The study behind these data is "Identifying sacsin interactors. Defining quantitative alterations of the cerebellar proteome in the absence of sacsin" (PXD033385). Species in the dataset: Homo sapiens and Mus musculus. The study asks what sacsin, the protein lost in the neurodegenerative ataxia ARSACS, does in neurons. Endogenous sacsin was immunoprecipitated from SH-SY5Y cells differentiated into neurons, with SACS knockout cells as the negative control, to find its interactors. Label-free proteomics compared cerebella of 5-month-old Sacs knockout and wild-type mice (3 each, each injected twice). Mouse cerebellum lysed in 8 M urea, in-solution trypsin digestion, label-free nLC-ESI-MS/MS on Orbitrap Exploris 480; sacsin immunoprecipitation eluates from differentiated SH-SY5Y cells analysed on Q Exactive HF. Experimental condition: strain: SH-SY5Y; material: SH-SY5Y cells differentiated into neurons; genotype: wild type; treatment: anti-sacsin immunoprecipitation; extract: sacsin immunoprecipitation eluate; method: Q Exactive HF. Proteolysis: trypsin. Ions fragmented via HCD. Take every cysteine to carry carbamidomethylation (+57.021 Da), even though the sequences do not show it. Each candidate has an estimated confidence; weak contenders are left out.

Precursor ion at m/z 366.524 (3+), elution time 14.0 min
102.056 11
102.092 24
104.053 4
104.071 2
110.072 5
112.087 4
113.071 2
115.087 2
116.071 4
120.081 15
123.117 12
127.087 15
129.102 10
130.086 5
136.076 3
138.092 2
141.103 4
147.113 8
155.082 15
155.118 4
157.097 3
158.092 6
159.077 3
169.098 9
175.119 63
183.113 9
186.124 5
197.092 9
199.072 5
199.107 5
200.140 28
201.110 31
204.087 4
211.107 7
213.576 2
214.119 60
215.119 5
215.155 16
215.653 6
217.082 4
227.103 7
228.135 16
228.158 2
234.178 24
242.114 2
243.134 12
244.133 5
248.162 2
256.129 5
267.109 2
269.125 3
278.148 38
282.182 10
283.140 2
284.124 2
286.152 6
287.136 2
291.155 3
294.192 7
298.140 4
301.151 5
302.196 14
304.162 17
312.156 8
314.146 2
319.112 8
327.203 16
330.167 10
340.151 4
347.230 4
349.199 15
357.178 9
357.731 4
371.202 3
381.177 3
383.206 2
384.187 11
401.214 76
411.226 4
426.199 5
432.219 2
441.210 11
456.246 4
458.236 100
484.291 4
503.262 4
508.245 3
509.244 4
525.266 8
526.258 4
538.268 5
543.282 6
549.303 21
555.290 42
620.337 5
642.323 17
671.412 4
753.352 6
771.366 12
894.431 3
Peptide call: VNLESPGPER
Estimated confidence: 99%
Alternatives: none close
Modifications: none | Formula: C46H76N14O17 | Theoretical neutral mass: 1096.5513 Da | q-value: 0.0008 | Residues whose order the peaks leave open: V1-N2
Peak assignments: 102.056 -> E immonium, 112.087 -> R-NH3 immonium, 127.087 -> int. PG-CO, 155.082 -> int. PG, 158.092 -> y1-NH3, 175.119 -> y1, 186.124 -> a2, 197.092 -> b2-NH3, 199.072 -> int. ES-H2O, 199.107 -> int. PE-CO, 200.140 -> int. NL-CO, 201.110 -> y3^2+, 214.119 -> b2, 217.082 -> int. ES, 227.103 -> int. PE, 228.135 -> int. NL, 242.114 -> int. SPG, 243.134 -> int. LE, 278.148 -> y5^2+, 284.124 -> int. GPE, 286.152 -> y2-H2O, 287.136 -> y2-NH3, 304.162 -> y2, 312.156 -> int. LES-H2O, 327.203 -> b3, 330.167 -> int. LES, 357.178 -> int. NLE, 381.177 -> int. PGPE, 383.206 -> y3-H2O, 384.187 -> y3-NH3, 401.214 -> y3, 441.210 -> y4-NH3, 456.246 -> b4, 458.236 -> y4, 525.266 -> b5-H2O, 538.268 -> y5-NH3, 543.282 -> b5, 555.290 -> y5, 642.323 -> y6, 753.352 -> y7-H2O, 771.366 -> y7